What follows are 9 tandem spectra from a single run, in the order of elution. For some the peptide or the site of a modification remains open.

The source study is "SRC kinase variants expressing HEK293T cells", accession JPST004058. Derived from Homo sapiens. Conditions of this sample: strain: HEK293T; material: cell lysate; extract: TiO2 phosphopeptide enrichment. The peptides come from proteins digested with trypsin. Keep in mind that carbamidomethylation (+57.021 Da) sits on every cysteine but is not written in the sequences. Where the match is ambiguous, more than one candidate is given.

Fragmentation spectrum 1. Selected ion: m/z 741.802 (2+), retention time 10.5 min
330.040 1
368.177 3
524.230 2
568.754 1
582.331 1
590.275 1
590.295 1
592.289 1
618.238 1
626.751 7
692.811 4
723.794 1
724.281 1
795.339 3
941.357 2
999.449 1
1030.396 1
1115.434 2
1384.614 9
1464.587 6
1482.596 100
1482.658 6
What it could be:
1) VMHSSPSS[Phospho]PSSDGK: more likely than not, 65%
2) VMHSSPS[Phospho]SPSSDGK: less likely, 20%
Matched peaks, assuming the first:
* 1482.596 = parent
* 626.751 = y12(2+)
* 692.811 = parent-H3PO4(2+)
* 795.339 = b8-H3PO4
* 368.177 = b3
* 941.357 = y9
* 524.230 = b5-H2O
* 1115.434 = y11
* 618.238 = y12-NH3(2+)
* 590.275 = y6

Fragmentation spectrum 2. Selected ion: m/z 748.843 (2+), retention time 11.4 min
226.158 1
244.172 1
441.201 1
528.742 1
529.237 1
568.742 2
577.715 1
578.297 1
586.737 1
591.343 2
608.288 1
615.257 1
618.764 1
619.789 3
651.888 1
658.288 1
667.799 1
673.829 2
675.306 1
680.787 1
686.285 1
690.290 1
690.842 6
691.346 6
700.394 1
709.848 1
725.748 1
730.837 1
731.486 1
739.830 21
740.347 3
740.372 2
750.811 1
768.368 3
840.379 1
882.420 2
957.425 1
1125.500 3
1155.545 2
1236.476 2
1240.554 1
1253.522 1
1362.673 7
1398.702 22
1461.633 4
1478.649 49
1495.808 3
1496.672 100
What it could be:
1) EELNENQST[Phospho]PKK: about even, 45%
2) EELNENQS[Phospho]TPKK: less likely, 30%
3) QQS[Phospho]SSSRESPVPK: less likely, 10%
Matched peaks, assuming the first:
* 1496.672 = parent
* 739.830 = parent-H2O(2+)
* 1125.500 = y9
* 619.789 = y10(2+)
* 768.368 = y6
* 882.420 = y7
* 615.257 = b5
* 675.306 = y11-H2O(2+)

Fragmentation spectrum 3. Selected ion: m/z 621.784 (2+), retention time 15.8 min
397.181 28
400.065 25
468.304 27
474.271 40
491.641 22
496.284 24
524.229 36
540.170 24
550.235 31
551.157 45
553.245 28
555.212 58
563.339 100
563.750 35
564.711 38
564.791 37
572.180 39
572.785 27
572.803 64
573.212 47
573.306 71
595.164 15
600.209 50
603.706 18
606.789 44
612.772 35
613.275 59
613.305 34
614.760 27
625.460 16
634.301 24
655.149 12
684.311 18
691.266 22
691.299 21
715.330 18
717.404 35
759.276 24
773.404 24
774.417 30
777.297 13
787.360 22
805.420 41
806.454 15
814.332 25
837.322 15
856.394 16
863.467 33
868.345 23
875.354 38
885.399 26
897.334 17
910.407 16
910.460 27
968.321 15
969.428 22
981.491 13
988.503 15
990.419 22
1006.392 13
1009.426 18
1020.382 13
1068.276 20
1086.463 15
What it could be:
1) GVGS[Phospho]GGQGPPPPR: highly likely, 90%
Matched peaks:
* 563.339 = y5
* 573.306 = parent-H3PO4(2+) 13C
* 572.803 = parent-H3PO4(2+)
* 613.275 = parent-NH3(2+)
* 805.420 = y8
* 612.772 = parent-H2O(2+)
* 397.181 = b6-H3PO4
* 759.276 = b9-H2O
* 988.503 = y11-H3PO4
* 1086.463 = y11
* 777.297 = b9

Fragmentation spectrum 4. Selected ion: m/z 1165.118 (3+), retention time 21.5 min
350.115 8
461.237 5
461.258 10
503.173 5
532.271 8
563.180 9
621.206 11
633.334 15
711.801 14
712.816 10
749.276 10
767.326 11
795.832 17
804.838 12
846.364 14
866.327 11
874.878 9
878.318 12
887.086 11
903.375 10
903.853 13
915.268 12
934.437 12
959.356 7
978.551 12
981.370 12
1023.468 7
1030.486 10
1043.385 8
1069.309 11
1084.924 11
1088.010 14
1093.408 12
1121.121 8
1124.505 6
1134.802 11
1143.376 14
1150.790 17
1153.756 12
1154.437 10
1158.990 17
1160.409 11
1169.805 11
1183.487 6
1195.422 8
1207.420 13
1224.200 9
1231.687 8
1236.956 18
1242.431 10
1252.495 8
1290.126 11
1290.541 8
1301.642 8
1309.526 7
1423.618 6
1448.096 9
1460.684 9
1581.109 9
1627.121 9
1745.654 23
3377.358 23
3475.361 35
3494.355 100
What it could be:
1) EGGGDSSASS[Phospho]PTEEEQEQGEIGACSDEGTAQEGK: about even, 45%
2) EGGGDSS[Phospho]ASSPTEEEQEQGEIGACSDEGTAQEGK: less likely, 20%
3) EGGGDSSAS[Phospho]SPTEEEQEQGEIGACSDEGTAQEGK: less likely, 20%
Matched peaks, assuming the first:
* 795.832 = y16-H2O(2+)
* 711.801 = y14(2+)
* 915.268 = b10
* 804.838 = y16(2+)
* 767.326 = y15-H2O(2+)
* 1242.431 = b13
* 532.271 = y5
* 1252.495 = y12
* 1309.526 = y13
* 503.173 = b6
* 461.237 = y4

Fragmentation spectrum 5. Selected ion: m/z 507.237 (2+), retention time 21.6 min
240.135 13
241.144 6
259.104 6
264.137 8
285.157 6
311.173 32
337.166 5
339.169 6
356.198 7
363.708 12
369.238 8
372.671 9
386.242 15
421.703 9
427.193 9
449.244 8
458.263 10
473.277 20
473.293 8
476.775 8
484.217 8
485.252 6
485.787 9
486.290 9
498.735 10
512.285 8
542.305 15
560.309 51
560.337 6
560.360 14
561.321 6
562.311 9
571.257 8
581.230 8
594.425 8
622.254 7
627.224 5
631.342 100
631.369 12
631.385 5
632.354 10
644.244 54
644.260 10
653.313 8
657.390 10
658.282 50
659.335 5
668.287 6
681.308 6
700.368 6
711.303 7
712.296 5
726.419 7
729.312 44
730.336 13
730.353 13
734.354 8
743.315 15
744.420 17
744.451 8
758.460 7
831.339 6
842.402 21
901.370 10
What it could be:
1) GNLASSLS[Phospho]GK: almost certain, 98%
Matched peaks:
* 631.342 = y7-H3PO4
* 560.309 = y6-H3PO4
* 658.282 = y6
* 729.312 = y7
* 842.402 = y8
* 473.277 = y5-H3PO4
* 744.420 = y8-H3PO4
* 386.242 = y4-H3PO4
* 421.703 = y8(2+)
* 571.257 = y5
* 484.217 = y4
* 711.303 = y7-H2O
* 356.198 = b4
* 285.157 = b3
* 339.169 = b4-NH3
* 712.296 = y7-NH3

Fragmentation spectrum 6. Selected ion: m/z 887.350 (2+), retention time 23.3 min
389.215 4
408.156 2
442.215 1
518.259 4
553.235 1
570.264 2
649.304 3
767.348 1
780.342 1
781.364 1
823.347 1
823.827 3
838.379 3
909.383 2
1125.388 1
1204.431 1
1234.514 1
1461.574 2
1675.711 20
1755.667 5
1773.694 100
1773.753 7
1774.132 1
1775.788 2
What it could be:
1) GAGQQQS[Phospho]QEMMEVDR: highly likely, 90%
Matched peaks:
* 1773.694 = parent
* 518.259 = y4
* 389.215 = y3
* 649.304 = y5
* 570.264 = b6
* 909.383 = y7
* 1234.514 = y10-H3PO4
* 767.348 = b8-H3PO4
* 780.342 = y6
* 1204.431 = y9
* 553.235 = b6-NH3
* 1125.388 = b10

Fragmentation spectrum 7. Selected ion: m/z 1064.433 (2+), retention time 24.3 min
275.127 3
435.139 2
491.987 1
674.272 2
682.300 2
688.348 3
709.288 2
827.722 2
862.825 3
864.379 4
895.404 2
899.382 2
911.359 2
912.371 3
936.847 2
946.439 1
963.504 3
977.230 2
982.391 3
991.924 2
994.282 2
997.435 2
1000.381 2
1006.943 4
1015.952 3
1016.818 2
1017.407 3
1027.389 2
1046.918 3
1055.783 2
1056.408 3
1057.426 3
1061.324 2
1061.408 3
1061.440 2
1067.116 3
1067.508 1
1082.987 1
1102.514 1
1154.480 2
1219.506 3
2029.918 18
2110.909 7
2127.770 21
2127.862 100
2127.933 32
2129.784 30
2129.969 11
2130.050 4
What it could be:
1) FSGISGCSDGVSQEGSASS[Phospho]TK: less likely, 20%
2) FSGISGCSDGVSQEGSAS[Phospho]STK: less likely, 15%
3) FSGISGCSDGVSQEGS[Phospho]ASSTK: less likely, 10%
4) FSGISGCSDGVSQEGSASST[Phospho]K: less likely, 10%
Matched peaks, assuming the first:
* 2127.862 = parent
* 1061.408 = y10
* 982.391 = y20-NH3(2+)
* 709.288 = b7
* 911.359 = b9
* 1154.480 = b12

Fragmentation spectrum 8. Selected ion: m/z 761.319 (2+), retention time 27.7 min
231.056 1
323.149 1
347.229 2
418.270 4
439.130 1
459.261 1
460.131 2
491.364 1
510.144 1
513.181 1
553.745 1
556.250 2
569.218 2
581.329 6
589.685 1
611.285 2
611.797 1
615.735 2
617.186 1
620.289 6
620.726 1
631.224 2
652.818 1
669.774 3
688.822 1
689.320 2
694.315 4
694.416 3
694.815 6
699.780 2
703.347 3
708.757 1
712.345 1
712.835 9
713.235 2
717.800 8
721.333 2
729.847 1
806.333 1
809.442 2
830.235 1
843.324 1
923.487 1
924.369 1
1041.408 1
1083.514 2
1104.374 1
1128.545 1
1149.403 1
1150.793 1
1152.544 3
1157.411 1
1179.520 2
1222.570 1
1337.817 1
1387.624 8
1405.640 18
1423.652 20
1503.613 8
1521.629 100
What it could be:
1) SPSS[Phospho]CNDLYATVK: more likely than not, 70%
2) SPS[Phospho]SCNDLYATVK: less likely, 25%
Matched peaks, assuming the first:
* 1521.629 = parent
* 717.800 = y12(2+)
* 620.289 = y11-H3PO4(2+)
* 581.329 = y5
* 418.270 = y4
* 694.416 = y6
* 1152.544 = y10-H3PO4
* 809.442 = y7
* 347.229 = y3
* 1083.514 = y9
* 1104.374 = b9
* 923.487 = y8
* 439.130 = b4
* 843.324 = b8-H3PO4
* 1157.411 = b10-H2O

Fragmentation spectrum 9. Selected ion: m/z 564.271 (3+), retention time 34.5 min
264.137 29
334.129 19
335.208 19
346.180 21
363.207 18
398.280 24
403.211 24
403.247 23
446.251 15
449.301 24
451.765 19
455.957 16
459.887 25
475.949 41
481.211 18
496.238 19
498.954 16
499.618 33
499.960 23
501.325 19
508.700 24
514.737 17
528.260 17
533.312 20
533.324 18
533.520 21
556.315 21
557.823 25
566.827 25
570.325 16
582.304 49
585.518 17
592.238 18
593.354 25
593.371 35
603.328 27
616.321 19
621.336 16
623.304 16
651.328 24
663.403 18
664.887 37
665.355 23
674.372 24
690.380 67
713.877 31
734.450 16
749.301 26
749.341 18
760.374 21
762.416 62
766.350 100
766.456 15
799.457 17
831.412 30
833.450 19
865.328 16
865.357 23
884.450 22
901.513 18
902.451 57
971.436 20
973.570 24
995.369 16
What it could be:
1) S[Phospho]PPVLGSAAAS[Phospho]PVHLK: almost certain, 99%
Matched peaks:
* 762.416 = y15(2+)
* 902.451 = y8
* 664.887 = y14-H3PO4(2+)
* 593.371 = y5
* 713.877 = y14(2+)
* 831.412 = y7
* 264.137 = b3-H3PO4
* 566.827 = y12-H3PO4(2+)
* 665.355 = y13(2+)
* 884.450 = y8-H2O
* 760.374 = y6
* 533.312 = b6-H3PO4
* 833.450 = b10-H3PO4
* 363.207 = b4-H3PO4